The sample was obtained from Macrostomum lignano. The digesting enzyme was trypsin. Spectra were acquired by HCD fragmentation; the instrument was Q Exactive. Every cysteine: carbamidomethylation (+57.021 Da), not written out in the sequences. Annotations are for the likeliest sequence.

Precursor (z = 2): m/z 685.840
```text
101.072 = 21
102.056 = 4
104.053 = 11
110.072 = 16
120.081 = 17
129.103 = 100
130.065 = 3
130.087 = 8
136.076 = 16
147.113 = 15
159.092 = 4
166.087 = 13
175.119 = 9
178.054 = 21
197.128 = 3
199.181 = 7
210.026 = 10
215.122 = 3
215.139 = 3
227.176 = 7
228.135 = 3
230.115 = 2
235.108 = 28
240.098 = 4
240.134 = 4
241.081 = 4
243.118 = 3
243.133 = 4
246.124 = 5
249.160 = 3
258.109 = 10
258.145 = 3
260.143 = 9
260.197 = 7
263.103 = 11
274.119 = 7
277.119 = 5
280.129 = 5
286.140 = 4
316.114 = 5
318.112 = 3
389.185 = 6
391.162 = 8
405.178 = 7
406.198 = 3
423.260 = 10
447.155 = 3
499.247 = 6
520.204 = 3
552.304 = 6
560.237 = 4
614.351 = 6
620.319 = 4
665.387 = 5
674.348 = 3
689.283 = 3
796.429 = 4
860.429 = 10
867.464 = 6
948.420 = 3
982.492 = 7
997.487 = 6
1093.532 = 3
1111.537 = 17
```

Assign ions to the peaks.
y1-H2O 129.103, y9 1111.537, immonium Y 136.076, y1 147.113, immonium M 104.053, y3 423.260, b2 260.143, y1-NH3 130.087, y8 982.492, y2 260.197, y7 867.464, y4 552.304, b3 389.185, internal EDA 316.114, y5 665.387, y10++ 620.319, y6 796.429, immonium E 102.056, internal LEY 406.198, y9-H2O 1093.532, internal EDAM 447.155, b2-NH3 243.118, internal DAM 318.112, b8 948.420

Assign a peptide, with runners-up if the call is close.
{"MKEDAMLEYLK": "99%"}

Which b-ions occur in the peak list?
b2, b3 and b8.

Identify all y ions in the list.
y1, y2, y3, y4, y5, y6, y7, y8, y9 and y10.